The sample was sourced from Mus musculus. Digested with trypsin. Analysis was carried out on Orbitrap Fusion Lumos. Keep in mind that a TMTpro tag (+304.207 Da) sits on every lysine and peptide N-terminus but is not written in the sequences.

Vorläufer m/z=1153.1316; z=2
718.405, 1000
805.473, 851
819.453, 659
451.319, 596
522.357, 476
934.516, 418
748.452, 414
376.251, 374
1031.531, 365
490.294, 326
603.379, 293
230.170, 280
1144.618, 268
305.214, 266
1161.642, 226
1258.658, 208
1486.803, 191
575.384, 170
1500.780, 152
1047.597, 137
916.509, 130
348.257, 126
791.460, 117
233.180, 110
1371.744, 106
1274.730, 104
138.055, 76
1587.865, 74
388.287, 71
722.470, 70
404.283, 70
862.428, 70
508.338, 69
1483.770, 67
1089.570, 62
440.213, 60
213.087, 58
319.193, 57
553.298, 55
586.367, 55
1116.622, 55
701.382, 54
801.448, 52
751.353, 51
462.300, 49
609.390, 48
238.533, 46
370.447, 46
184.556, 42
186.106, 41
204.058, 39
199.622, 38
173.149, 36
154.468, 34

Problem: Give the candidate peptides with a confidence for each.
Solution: ANLDTPDINIEGPEAK, firm

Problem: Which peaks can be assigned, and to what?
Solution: {"451.319": "y1", "522.357": "y2", "748.452": "y4", "805.473": "y5", "934.516": "y6", "1047.597": "y7", "1161.642": "y8", "1274.730": "y9", "1486.803": "y11", "1587.865": "y12", "376.251": "b1", "490.294": "b2", "603.379": "b3", "718.405": "b4", "819.453": "b5", "916.509": "b6", "1031.531": "b7", "1144.618": "b8", "1258.658": "b9", "1371.744": "b10", "1500.780": "b11", "701.382": "b4-NH3", "801.448": "b5-H2O", "1483.770": "b11-NH3", "348.257": "a1", "462.300": "a2", "575.384": "a3", "791.460": "a5", "1116.622": "a8", "213.087": "int PD", "440.213": "int PDIN", "553.298": "int PDINI", "305.214": "tag ion"}

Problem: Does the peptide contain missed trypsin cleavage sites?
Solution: Missed cleavages: none.

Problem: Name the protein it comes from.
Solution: AHNAK nucleoprotein (Ahnak, E9Q616), residues 4946 to 4961.